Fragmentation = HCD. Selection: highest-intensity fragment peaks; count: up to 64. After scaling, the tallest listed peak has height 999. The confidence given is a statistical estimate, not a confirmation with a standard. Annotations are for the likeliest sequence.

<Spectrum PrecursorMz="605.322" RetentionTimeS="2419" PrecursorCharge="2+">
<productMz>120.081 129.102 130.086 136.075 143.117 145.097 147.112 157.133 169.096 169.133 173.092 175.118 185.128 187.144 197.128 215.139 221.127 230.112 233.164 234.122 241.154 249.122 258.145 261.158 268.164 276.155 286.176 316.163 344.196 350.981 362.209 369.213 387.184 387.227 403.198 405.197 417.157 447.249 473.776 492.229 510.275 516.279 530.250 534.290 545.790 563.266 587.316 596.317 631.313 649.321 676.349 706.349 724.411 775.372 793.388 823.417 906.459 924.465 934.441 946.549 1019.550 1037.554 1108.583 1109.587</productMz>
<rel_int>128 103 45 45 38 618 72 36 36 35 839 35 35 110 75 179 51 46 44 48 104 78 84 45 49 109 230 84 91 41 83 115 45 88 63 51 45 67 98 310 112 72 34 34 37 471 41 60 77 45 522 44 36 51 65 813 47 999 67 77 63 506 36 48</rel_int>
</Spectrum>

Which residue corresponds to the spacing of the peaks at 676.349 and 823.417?
The match is phenylalanine (F): gap 147.068, residue mass 147.068.

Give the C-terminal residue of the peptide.
The residue is lysine (K).

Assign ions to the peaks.
147.112: y1, 276.155: y2, 405.197: y3, 492.229: y4, 563.266: y5, 676.349: y6, 823.417: y7, 924.465: y8, 1037.554: y9, 1108.583: y10, 173.092: b2, 286.176: b3, 387.227: b4, 534.290: b5, 129.102: y1-18, 130.086: y1-17, 258.145: y2-18, 387.184: y3-18, 906.459: y8-18, 510.275: y9-18^2, 545.790: y10-18^2, 268.164: b3-18, 369.213: b4-18, 516.279: b5-18, 145.097: a2, 596.317: precursor-18^2, 157.133: int. AL-28, 185.128: int. AL, 187.144: int. LT-28, 197.128: int. LT-18, 215.139: int. LT, 221.127: int. TF-28, 233.164: int. FI-28, 249.122: int. TF, 261.158: int. FI, 344.196: int. LTF-18, 362.209: int. LTF, 417.157: int. ASEE, 120.081: imm F, 1109.587: y10+i

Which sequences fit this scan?
- TALTFIASEEK - confident, 99%

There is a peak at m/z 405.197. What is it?
The peak at m/z 405.197 is y3: the last 3 residues (EEK), charge 1+.

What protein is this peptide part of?
tRNA (guanine-N(7)-)-methyltransferase non-catalytic subunit WDR4 (WDR4, P57081), residues 106 to 116.

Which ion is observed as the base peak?
m/z 924.465: y8, the last 8 residues (TFIASEEK), charge 1+.